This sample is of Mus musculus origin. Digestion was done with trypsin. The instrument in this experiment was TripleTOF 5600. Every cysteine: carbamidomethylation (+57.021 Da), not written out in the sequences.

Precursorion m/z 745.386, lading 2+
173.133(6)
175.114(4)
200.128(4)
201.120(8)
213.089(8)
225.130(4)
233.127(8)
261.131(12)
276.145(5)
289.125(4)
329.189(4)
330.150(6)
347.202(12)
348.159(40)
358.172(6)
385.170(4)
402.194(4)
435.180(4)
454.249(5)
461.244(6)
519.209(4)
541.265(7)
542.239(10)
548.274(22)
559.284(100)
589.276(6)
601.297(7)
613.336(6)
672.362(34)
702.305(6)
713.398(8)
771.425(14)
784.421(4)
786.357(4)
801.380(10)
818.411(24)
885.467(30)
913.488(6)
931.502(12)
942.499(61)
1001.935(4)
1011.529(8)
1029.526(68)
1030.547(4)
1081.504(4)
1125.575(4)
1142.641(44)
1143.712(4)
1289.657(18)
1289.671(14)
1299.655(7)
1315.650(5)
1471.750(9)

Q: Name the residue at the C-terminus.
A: Arginine, symbol R.

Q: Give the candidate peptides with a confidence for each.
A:
- SIM[Oxidation]ISGNVLPDATR, 0.99

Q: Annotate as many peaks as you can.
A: [(559.284, "y5+"), (1029.526, "y10+"), (942.499, "y9+"), (348.159, "b3+"), (672.362, "y6+"), (885.467, "y8+"), (818.411, "b8+"), (548.274, "b5+"), (1289.657, "y12+"), (771.425, "y7+"), (347.202, "y3+"), (931.502, "b9+"), (801.380, "b8-NH3+"), (201.120, "b2+"), (1011.529, "b10-NH3+"), (541.265, "y5-H2O+"), (358.172, "internal SGNV"), (461.244, "b4+"), (702.305, "b7-NH3+"), (913.488, "b9-H2O+"), (330.150, "b3-H2O+"), (1315.650, "b13+"), (1125.575, "b11-H2O+"), (329.189, "y3-H2O+"), (385.170, "internal PDAT")]

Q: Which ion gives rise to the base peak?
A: The ion y5+ accounts for m/z 559.284: the last 5 residues (PDATR), charge 1+.

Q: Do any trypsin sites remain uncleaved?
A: No site was missed.

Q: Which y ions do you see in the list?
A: y3, y5, y6, y7, y8, y9, y10 and y12.

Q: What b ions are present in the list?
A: b2, b3, b4, b5, b8, b9 and b13.